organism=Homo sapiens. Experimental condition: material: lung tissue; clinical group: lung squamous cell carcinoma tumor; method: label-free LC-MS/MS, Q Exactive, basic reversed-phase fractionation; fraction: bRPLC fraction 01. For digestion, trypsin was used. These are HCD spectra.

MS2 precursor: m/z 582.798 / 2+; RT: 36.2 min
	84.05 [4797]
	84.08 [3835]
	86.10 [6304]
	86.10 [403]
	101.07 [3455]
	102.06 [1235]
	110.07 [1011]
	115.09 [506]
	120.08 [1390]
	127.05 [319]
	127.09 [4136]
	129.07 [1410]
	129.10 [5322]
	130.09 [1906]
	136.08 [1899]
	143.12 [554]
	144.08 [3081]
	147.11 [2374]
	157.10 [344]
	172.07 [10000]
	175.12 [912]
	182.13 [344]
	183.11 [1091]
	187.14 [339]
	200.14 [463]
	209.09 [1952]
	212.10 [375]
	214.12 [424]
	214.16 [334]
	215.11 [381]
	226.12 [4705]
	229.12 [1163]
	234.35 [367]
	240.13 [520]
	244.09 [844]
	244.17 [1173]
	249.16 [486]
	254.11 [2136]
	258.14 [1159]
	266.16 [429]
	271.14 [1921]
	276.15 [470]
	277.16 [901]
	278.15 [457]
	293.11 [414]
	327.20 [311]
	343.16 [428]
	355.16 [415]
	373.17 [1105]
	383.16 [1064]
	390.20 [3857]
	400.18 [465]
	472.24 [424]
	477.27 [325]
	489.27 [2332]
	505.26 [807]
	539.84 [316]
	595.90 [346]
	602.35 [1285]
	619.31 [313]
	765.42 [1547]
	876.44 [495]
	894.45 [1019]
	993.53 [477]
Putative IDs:
1) [Carbamyl]-QVEYLVNEK: 0.99
Modified residues: carbamylation on the N-terminus; Formula: C51H81N13O18; Theoretical neutral mass: 1163.5823 Da; Explained intensity: 73%; Bond coverage: 8 of 8; Species: Homo sapiens; Observed mass: 1163.581 Da; Order not fixed by the main ion series: none
Peak annotations:
Imm-E-H2O: 84.05
Imm-K-NH3: 84.08
Imm-L/I: 86.10
Imm-Q: 101.07
Imm-E: 102.06
y1-H2O: 129.10
y1-NH3: 130.09
Imm-Y: 136.08
a1: 144.08
y1: 147.11
b1: 172.07
int. VN: 214.12
int. VE: 229.12
int. NE: 244.09
int. YL-CO: 249.16
b2-NH3: 254.11
y2-H2O: 258.14
b2: 271.14
y2: 276.15
int. YL: 277.16
int. EY: 293.11
int. LVN: 327.20
int. VNE: 343.16
y3-NH3: 373.17
b3-NH3: 383.16
y3: 390.20
b3: 400.18
y4-NH3: 472.24
y4: 489.27
int. VEYL: 505.26
y5: 602.35
y6: 765.42
y7-H2O: 876.44
y7: 894.45
y8: 993.53